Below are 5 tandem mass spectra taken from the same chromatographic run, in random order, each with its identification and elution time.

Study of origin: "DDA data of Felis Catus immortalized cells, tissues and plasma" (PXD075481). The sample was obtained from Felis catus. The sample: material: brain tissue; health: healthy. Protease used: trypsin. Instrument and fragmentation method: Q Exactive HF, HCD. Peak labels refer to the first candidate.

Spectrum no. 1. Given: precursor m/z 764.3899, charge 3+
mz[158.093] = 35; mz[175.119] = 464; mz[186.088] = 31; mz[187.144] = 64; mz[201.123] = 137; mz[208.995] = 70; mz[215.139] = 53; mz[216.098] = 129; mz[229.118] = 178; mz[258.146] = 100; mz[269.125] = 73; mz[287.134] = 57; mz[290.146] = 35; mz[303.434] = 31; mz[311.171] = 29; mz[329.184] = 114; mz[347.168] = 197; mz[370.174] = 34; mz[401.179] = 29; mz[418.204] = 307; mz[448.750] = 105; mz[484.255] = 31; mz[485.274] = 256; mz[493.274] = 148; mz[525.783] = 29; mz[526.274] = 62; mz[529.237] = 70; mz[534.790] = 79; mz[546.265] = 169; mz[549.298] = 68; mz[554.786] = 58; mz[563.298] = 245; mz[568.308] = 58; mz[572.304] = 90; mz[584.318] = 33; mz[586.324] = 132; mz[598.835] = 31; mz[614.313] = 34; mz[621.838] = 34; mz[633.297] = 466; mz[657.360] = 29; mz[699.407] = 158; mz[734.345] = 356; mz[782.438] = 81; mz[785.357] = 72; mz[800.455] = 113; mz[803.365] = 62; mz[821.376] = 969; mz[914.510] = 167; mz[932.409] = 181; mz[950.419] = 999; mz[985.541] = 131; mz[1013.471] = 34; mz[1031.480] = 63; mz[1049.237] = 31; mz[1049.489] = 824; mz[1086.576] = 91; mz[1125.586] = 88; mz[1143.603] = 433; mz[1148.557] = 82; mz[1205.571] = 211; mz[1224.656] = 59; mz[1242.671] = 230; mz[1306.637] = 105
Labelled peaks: [(158.093, "y1-NH3"), (175.119, "y1"), (186.088, "NA internal"), (187.144, "TL-CO internal"), (201.123, "VT internal"), (215.139, "TL internal"), (216.098, "TN internal"), (229.118, "VE internal"), (258.146, "GVT internal"), (269.125, "TNA-H2O internal"), (287.134, "TNA internal"), (290.146, "y2"), (311.171, "b3-H2O"), (329.184, "b3"), (347.168, "y3"), (401.179, "y4-NH3"), (418.204, "y4"), (448.750, "b9-H2O++"), (485.274, "b5"), (493.274, "b10++"), (529.237, "y5-NH3"), (534.790, "b11-H2O++"), (546.265, "y5"), (563.298, "b12-H2O++"), (568.308, "b6-H2O"), (572.304, "b12++"), (586.324, "b6"), (621.838, "b13++"), (633.297, "y6"), (699.407, "b7"), (734.345, "y7"), (782.438, "b8-H2O"), (800.455, "b8"), (803.365, "y8-H2O"), (821.376, "y8"), (932.409, "y9-H2O"), (950.419, "y9"), (985.541, "b10"), (1031.480, "y10-H2O"), (1049.489, "y10"), (1086.576, "b11"), (1125.586, "b12-H2O"), (1143.603, "b12"), (1148.557, "y11"), (1205.571, "y12"), (1224.656, "b13-H2O"), (1242.671, "b13"), (1306.637, "y13")]
Call: KAEGVTLTNATGVVESTSQAGDR, 99%
Eluted at 52.9 min

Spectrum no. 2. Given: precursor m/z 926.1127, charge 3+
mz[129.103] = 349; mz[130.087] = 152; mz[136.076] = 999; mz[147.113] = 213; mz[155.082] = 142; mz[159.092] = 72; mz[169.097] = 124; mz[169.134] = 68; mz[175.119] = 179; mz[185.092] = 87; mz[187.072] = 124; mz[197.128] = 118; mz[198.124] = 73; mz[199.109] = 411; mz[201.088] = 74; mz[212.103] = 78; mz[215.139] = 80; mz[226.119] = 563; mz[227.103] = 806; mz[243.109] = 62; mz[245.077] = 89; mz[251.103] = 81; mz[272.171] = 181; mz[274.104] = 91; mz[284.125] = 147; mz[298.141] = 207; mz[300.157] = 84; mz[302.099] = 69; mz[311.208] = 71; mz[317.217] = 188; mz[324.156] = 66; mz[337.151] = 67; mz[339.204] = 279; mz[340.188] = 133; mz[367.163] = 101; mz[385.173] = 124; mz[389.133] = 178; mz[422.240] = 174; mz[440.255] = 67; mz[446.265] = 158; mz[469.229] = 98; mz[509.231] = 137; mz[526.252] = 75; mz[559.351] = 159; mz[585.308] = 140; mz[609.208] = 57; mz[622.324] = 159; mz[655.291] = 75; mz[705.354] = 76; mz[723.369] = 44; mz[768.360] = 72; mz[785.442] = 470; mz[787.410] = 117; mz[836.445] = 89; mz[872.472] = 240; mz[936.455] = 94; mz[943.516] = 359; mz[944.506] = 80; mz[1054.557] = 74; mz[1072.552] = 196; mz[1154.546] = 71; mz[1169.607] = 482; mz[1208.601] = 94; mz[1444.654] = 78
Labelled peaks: [(129.103, "y1-H2O"), (130.087, "y1-NH3"), (136.076, "imm. Y"), (147.113, "y1"), (155.082, "b2"), (185.092, "SP internal"), (187.072, "GE internal"), (197.128, "IT-H2O internal"), (198.124, "PQ-CO internal"), (199.109, "PE-CO internal"), (201.088, "EA internal"), (215.139, "IT internal"), (226.119, "PQ internal"), (227.103, "PE internal"), (245.077, "ED internal"), (251.103, "YS internal"), (274.104, "SGE internal"), (284.125, "b3"), (298.141, "PEA internal"), (300.157, "LEG internal"), (302.099, "GED internal"), (317.217, "y3"), (324.156, "PEP internal"), (339.204, "PQI internal"), (340.188, "PEL internal"), (385.173, "PEAS internal"), (389.133, "SGED internal"), (440.255, "PQIT internal"), (446.265, "y4"), (469.229, "PELE internal"), (509.231, "b5"), (526.252, "PELEG internal"), (559.351, "y5"), (585.308, "y11++"), (622.324, "b6"), (705.354, "b7-H2O"), (723.369, "b7"), (785.442, "y7"), (836.445, "b8"), (872.472, "y8"), (943.516, "y9"), (1054.557, "y10-H2O"), (1072.552, "y10"), (1169.607, "y11"), (1444.654, "b14")]
Call: GPEPQITIGYSGEDYPEASPELEGIK, 99%
Eluted at 86.9 min

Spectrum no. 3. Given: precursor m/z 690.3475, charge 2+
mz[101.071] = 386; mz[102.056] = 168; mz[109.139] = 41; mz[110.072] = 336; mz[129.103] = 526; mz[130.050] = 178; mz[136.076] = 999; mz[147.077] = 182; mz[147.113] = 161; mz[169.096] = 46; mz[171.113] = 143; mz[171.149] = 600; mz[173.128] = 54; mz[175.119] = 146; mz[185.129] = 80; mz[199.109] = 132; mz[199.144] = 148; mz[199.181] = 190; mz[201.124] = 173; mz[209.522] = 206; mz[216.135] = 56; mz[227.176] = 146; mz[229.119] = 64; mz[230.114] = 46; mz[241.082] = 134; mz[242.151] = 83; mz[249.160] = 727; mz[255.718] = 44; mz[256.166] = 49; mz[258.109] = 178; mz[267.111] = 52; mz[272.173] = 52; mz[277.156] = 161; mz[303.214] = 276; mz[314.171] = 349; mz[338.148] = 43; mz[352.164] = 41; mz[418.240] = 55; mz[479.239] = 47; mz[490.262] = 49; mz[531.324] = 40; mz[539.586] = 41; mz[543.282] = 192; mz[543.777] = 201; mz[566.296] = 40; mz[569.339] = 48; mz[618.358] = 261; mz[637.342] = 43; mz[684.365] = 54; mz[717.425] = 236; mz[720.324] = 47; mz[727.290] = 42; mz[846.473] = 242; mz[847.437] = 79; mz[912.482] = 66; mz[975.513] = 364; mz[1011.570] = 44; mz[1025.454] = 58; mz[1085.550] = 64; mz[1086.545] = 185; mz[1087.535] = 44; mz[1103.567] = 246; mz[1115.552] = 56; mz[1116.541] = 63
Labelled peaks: [(101.071, "imm. Q"), (102.056, "imm. E"), (129.103, "y1-H2O"), (136.076, "imm. Y"), (147.113, "y1"), (173.128, "SI-CO internal"), (201.124, "SI internal"), (229.119, "EV internal"), (230.114, "QE-CO internal"), (242.151, "LQ internal"), (249.160, "a2"), (258.109, "QE internal"), (277.156, "b2"), (303.214, "y2"), (418.240, "y3"), (531.324, "y4"), (543.282, "y9-H2O++"), (543.777, "y9-NH3++"), (618.358, "y5"), (717.425, "y6"), (846.473, "y7"), (975.513, "y8"), (1085.550, "y9-H2O"), (1086.545, "y9-NH3"), (1103.567, "y9")]
Call: YLQEEVSIDRK, 90%
Eluted at 31.5 min

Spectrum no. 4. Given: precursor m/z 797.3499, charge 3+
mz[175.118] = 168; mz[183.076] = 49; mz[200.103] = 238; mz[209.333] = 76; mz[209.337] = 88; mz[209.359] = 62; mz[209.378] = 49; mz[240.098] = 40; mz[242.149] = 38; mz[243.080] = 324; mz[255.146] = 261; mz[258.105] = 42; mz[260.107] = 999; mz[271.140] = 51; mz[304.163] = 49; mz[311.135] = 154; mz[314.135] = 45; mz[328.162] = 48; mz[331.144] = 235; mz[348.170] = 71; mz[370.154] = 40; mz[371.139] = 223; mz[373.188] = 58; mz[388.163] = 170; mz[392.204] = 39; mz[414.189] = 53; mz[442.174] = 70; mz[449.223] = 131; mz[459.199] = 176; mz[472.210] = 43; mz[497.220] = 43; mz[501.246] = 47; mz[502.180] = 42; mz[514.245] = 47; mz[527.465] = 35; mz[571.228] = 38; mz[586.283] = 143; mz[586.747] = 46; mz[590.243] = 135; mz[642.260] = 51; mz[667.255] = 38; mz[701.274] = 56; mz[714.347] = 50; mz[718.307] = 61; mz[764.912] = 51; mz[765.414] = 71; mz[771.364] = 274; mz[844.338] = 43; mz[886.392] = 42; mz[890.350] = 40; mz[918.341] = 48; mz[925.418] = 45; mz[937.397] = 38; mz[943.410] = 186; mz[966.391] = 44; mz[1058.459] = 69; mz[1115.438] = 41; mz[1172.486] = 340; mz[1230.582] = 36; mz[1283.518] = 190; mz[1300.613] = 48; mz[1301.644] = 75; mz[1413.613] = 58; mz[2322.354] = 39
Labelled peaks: [(200.103, "QA internal"), (242.149, "QL internal"), (243.080, "b2-NH3"), (255.146, "y2"), (260.107, "b2"), (328.162, "QAQ internal"), (331.144, "b3"), (373.188, "MQL internal"), (388.163, "QMQ internal"), (392.204, "y3"), (442.174, "b4-NH3"), (449.223, "y4"), (459.199, "b4"), (472.210, "y10++"), (501.246, "QMQL internal"), (586.283, "y5"), (586.747, "y13++"), (590.243, "b5"), (642.260, "y14-NH3++"), (701.274, "b6-NH3"), (714.347, "y7"), (718.307, "b6"), (771.364, "y8"), (886.392, "y9"), (943.410, "y10"), (1172.486, "y13"), (1283.518, "y14-NH3"), (1413.613, "y15")]
Call: MQAQMQMQLQGGDGDGGAHGHHV, 99%
Eluted at 36.8 min

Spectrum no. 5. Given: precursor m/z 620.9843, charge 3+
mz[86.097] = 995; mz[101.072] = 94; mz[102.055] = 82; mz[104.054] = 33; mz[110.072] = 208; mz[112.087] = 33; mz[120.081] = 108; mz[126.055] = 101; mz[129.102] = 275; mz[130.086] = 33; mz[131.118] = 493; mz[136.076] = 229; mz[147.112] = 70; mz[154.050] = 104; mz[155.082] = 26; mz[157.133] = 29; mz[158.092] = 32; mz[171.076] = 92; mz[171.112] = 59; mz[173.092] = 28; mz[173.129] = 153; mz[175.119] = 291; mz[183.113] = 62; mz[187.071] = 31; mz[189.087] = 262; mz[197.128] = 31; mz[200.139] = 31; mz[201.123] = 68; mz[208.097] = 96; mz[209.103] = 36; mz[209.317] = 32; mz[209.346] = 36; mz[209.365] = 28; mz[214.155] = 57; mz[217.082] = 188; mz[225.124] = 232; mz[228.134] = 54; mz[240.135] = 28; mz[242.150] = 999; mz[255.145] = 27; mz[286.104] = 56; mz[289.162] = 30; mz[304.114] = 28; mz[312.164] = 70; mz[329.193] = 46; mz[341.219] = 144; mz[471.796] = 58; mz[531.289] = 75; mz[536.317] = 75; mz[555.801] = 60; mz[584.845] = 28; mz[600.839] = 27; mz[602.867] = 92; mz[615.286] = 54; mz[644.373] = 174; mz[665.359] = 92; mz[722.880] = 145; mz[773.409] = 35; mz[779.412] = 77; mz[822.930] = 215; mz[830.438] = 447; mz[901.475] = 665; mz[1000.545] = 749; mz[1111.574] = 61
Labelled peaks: [(86.097, "imm. L/I"), (101.072, "imm. Q"), (102.055, "imm. E"), (112.087, "imm. R-NH3"), (158.092, "y1-NH3"), (175.119, "y1"), (189.087, "a2"), (217.082, "b2"), (286.104, "b3-H2O"), (304.114, "b3"), (471.796, "y7++"), (536.317, "y8++"), (600.839, "y9++"), (665.359, "y10++"), (722.880, "y11++"), (779.412, "y12++"), (822.930, "y13++")]
Call: SESLDEEEKLELQRR, 99%
Probably mixed in: LQVAGEITTGPR (2+, m/z 621.35): b2 242.150, y3 329.193, b3 341.219, y5 531.289, y6 644.373, y8 830.438, y9 901.475, y10 1000.545
Eluted at 39.6 min